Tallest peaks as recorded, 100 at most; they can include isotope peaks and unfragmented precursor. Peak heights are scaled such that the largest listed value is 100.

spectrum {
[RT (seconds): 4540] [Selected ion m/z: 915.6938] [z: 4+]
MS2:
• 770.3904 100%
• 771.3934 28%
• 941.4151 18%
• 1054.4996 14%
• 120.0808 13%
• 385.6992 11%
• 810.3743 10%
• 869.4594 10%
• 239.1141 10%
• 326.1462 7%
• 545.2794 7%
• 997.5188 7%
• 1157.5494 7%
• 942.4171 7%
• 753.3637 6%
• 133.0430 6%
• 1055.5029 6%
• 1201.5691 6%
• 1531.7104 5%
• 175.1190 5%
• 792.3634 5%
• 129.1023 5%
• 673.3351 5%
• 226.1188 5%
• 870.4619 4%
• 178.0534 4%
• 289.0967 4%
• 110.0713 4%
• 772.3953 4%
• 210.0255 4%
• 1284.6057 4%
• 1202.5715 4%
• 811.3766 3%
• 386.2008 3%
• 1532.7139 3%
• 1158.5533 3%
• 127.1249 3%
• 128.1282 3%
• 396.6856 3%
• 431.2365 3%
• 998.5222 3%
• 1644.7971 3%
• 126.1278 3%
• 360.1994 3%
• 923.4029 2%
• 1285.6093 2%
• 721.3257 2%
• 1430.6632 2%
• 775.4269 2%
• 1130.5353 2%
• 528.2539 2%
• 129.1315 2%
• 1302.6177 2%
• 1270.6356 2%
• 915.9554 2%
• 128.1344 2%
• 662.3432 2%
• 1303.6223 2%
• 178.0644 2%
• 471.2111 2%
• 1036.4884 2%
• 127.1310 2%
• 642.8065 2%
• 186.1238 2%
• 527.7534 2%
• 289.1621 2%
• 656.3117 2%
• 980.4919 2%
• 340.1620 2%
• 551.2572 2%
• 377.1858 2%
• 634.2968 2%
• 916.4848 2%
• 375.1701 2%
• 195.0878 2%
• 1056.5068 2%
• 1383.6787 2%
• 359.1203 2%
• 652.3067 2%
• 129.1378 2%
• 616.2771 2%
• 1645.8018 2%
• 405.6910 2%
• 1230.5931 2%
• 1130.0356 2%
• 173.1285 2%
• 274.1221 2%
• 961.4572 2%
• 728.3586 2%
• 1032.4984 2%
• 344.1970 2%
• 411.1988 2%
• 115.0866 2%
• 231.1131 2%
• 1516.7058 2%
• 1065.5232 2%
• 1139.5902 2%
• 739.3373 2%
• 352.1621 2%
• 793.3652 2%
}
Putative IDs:
* THSPQTSAMLFTVDNEAGKITC[Carbamidomethyl]LC[Carbamidomethyl]QVPQNAANR, very strong
Monoisotopic mass: 3658.7290 Da
Mass error: +4.7 ppm
Share of listed intensity explained: 87%
Bond coverage: 26 of 32
Protein's organism: Mus musculus
Residues whose order the peaks leave open: T1-H2, P4-Q5, N15-K19
Ion assignments:
| m/z | ion |
|---|---|
| 770.39 | y7 |
| 771.39 | y7 iso1 |
| 941.42 | b9 |
| 1054.50 | b10 |
| 120.08 | immonium F |
| 385.70 | y7^2 |
| 810.37 | b8 |
| 869.46 | y8 |
| 239.11 | b2 |
| 326.15 | b3 |
| 545.28 | y5 |
| 997.52 | y9 |
| 1157.55 | y10 |
| 942.42 | b9 iso1 |
| 753.36 | y7-NH3 |
| 133.04 | immonium C(cam) |
| 1055.50 | b10 iso1 |
| 1201.57 | b11 |
| 1531.71 | y13 |
| 175.12 | y1 |
| 792.36 | b8-H2O |
| 673.34 | y6 |
| 226.12 | internal PQ |
| 870.46 | y8 iso1 |
| 289.10 | internal C[Carbamidomethyl]Q |
| 110.07 | immonium H |
| 772.40 | y7 iso2 |
| 1284.61 | b12-H2O |
| 1202.57 | b11 iso1 |
| 811.38 | b8 iso1 |
| 386.20 | internal EAGK |
| 1532.71 | y13 iso1 |
| 1158.55 | y10 iso1 |
| 396.69 | b8-H2O^2 |
| 431.24 | y4 |
| 998.52 | y9 iso1 |
| 1644.80 | y14 |
| 360.20 | y3 |
| 923.40 | b9-H2O |
| 1285.61 | b12-H2O iso1 |
| 721.33 | b7-H2O |
| 1430.66 | y12 |
| 1130.54 | y20^2 iso1 |
| 528.25 | y5-NH3 |
| 1302.62 | b12 |
| 1270.64 | y11 |
| 1303.62 | b12 iso1 |
| 471.21 | b9^2 |
| 1036.49 | b10-H2O |
| 642.81 | b12-H2O^2 |
| 186.12 | internal GK |
| 527.75 | b10^2 |
| 289.16 | y2 |
| 656.31 | y6-NH3 |
| 980.49 | y9-NH3 |
| 340.16 | internal PQN |
| 551.26 | b5 |
| 377.19 | y7-NH3^2 |
| 634.30 | b6-H2O |
| 375.17 | internal ITC[Carbamidomethyl] |
| 1056.51 | b10 iso2 |
| 1383.68 | b13-H2O |
| 359.12 | internal DNE |
| 652.31 | b6 |
| 616.28 | internal PQTSAM |
| 1645.80 | y14 iso1 |
| 405.69 | b8^2 |
| 1130.04 | y20^2 |
| 274.12 | internal C[Carbamidomethyl]L |
| 411.20 | internal PQNA |
| 1516.71 | b14 |
| 739.34 | b7 |
| 793.37 | b8-H2O iso1 |

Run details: The study's record names Acyrthosiphon pisum and Mus musculus. Sample conditions: material: tissue membrane protein fraction (pooled TMT mix of six tissues); tmt channels: kidney, heart, brain, liver, brown adipose tissue, white adipose tissue (2 replicates each), tissue mixture; extract: SDC-ACE enriched de-palmitoylated peptides; method: TMTpro labelling, high pH RP fractionation, Orbitrap Exploris 480, HCD; fraction: high pH fraction 01. The digesting enzyme was trypsin. These are HCD spectra.